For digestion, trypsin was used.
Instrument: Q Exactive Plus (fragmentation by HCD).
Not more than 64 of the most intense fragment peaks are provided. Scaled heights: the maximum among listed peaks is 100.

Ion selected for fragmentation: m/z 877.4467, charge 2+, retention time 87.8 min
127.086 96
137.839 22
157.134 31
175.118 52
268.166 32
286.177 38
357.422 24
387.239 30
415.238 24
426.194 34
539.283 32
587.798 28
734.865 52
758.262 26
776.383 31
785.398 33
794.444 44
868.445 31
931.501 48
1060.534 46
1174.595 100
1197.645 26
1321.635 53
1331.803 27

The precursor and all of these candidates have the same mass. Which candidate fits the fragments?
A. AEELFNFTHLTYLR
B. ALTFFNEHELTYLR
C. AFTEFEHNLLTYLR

B (ALTFFNEHELTYLR).

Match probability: 99%
Interpreted peaks:
mz,ion
157.134,a2
175.118,y1
268.166,b3-H2O
286.177,b3
415.238,b4-H2O
587.798,y9++
734.865,y11++
776.383,y12-H2O++
785.398,y12++
794.444,y6
868.445,parent-H2O++
931.501,y7
1060.534,y8
1174.595,y9
1321.635,y10